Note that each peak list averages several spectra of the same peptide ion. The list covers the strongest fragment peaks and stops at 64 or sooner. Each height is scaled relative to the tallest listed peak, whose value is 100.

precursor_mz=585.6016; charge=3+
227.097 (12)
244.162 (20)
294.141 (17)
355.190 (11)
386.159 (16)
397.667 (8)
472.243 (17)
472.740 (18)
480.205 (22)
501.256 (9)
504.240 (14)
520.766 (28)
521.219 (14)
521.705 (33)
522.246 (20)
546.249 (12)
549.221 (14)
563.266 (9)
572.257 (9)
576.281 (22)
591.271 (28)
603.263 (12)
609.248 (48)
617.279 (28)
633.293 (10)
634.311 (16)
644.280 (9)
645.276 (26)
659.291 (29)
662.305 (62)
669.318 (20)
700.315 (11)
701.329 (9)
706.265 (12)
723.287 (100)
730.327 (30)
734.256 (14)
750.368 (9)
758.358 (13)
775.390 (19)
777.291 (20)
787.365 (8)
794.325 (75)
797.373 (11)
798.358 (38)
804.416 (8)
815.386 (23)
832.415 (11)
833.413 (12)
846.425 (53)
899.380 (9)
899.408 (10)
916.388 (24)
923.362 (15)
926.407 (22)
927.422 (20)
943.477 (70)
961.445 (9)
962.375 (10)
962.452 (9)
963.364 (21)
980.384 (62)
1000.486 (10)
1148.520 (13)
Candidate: YLNEAALGEANEDAM[Oxidation]K
How sure: firm
Calculated mass: 1753.7829 Da
Protein match: Ribulose bisphosphate carboxylase/oxygenase activase, chloroplastic (RCA1, Q9ZT00)
Protein positions: 412-427
Protein's organism: Zea mays
Fragment assignments: y2 at 294.14, internal-NEAA at 386.16, y7^2+ at 397.67, y4 at 480.21, b5 at 591.27, y5 at 609.25, a6 at 634.31, b6-17 at 645.28, y6-64 at 659.29, b6 at 662.31, y6-17 at 706.27, y6 at 723.29, y7-64 at 730.33, b7-17 at 758.36, b7 at 775.39, y7-17 at 777.29, y15-18^2+ at 787.37, y7 at 794.33, a8 at 804.42, b8-17 at 815.39, b8 at 832.42, b8 M+1 at 833.41, y9-64 at 916.39, y8 at 923.36, b9 at 961.45, y9-18 at 962.38, b9 M+1 at 962.45, y9-17 at 963.36, y9 at 980.38

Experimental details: Sample source (organism): Zea mays. MS/MS fragmentation: CID.